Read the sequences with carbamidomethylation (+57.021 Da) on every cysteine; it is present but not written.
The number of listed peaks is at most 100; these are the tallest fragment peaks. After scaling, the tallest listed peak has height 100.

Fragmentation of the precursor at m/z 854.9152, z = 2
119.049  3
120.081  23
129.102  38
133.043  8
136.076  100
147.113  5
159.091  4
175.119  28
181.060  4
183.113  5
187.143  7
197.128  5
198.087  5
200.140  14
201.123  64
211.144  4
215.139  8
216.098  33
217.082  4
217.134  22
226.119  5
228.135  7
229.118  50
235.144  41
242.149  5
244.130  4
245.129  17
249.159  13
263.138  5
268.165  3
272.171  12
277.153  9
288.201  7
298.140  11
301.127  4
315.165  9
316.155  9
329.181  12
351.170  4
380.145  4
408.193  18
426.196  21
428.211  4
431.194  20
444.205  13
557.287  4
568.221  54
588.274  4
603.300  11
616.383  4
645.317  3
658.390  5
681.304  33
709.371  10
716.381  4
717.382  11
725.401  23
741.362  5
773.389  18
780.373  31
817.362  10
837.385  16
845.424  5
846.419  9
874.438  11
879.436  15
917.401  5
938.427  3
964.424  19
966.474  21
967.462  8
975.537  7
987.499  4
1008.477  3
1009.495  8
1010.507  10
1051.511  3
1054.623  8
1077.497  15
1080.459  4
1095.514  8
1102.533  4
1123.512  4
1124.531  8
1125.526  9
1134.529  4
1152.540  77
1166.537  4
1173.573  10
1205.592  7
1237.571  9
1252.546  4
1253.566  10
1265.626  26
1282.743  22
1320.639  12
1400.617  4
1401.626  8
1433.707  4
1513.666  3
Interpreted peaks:
147.113,y1 +K
408.193,y3 +CT
568.221,y4 +C
681.304,y5 +I
780.373,y6 +V
879.436,y7 +V
966.474,y8 +S
1095.514,y9 +E
1152.540,y10 +G
1265.626,y11 +I
229.118,b2 +DL
316.155,b3 +S
444.205,b4 +Q
557.287,b5 +I
129.102,y1-18
1077.497,y9-18
1134.529,y10-18
298.140,b3-18
426.196,b4-18
1010.507,b10-18
201.123,a2
329.181,LSQ internal
428.211,QIGE internal
133.043,imm(C(cam))
Possible identities:
  DLSQIGESVVICCTK 99%
Bond coverage: 12 of 14
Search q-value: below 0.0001
Protein's organism: Dreissena polymorpha
Order not shown by the fragments: D1-L2, C13-T14
Probably co-isolated: EVPFADLTPM(ox)EIGM(ox)K/2 at m/z 855.41, with y3 351.170, y7 837.385, y8 938.427, y9 1051.511, y10 1166.537, y11 1237.571

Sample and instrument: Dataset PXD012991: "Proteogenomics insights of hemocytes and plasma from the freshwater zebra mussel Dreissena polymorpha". The sample material stems from Dreissena polymorpha. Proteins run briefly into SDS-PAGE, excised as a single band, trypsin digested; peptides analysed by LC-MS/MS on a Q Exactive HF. The proteins were cleaved with trypsin.